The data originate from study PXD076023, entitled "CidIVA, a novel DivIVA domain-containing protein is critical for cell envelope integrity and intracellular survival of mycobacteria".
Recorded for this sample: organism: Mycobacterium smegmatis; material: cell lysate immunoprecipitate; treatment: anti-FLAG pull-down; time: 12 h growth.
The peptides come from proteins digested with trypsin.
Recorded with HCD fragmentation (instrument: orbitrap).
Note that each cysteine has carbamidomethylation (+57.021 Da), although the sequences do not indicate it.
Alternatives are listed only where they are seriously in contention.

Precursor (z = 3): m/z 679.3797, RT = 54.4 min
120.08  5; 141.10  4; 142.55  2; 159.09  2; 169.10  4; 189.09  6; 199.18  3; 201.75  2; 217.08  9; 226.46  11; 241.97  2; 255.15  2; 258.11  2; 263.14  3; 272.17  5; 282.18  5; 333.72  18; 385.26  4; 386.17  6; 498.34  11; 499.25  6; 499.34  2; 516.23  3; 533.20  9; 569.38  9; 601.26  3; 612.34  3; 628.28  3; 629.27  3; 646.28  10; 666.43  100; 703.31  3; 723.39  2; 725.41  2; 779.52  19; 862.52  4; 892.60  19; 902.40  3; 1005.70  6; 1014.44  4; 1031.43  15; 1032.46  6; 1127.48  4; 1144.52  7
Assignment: SEMNAIGAQEILLPALLPR
Posterior probability: 99%
Modifications: none | Molecular formula: C90H154N24O27S | Calculated mass: 2035.1136 Da | Mass error: +1.8 ppm | Explained intensity: 80% | Cleavages seen: 13 of 18 | Neutral mass: 2035.117 Da | Order not shown by the fragments: S1-E2, M3-A5, A8-Q9, P18-R19
Marked peaks:
y(6)	666.43
y(8)	892.60
y(7)	779.52
y(6)(2+)	333.72
b(10)	1031.43
y(4)	498.34
b(6)	646.28
y(5)	569.38
b(2)	217.08
b(5)	533.20
b(11)	1144.52
a(2)	189.09
int GAQE	386.17
y(9)	1005.70
y(2)	272.17
int LPA	282.18
y(3)	385.26
int PA	169.10
int PA-28	141.10
b(6)-17	629.27
b(6)-18	628.28
b(9)	902.40
b(7)	703.31
y(2)-17	255.15
int QE	258.11